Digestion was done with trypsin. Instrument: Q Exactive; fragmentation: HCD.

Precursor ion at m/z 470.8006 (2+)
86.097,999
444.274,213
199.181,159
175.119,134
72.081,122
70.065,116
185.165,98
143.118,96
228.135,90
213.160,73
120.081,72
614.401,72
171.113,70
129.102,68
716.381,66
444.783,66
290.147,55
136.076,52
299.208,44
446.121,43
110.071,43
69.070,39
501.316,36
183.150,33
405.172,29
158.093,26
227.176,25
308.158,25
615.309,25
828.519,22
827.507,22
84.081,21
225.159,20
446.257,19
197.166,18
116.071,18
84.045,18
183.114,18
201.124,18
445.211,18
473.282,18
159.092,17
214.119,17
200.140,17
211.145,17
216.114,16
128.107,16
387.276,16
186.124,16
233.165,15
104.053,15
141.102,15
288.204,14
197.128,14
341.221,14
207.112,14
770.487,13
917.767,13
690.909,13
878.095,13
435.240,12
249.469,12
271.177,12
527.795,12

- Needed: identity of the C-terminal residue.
  R, that is, arginine.

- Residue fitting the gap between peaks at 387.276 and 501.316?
  Subtraction gives 114.040, which matches the residue mass of asparagine (N) (114.043).

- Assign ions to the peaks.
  [(175.119, "y(1)"), (387.276, "y(3)"), (501.316, "y(4)"), (614.401, "y(5)"), (770.487, "y(7)"), (827.507, "y(8)"), (171.113, "b(2)"), (228.135, "b(3)"), (158.093, "y(1)-NH3"), (143.118, "a(2)"), (200.140, "a(3)"), (185.165, "int. VL-CO"), (213.160, "int. VL"), (214.119, "int. GGV"), (341.221, "int. LNI"), (72.081, "V immonium"), (86.097, "L/I immonium")]

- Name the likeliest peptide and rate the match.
  1. IGGVLNIVR 0.98

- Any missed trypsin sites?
  No missed cleavages.

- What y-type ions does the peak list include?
  y1, y3, y4, y5, y7 and y8.

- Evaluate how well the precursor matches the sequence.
  The deviation from the calculated m/z of 470.8006 is +0.1 ppm.

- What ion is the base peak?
  At m/z 86.097 the ion is L/I immonium, which denotes the immonium ion of leucine or isoleucine.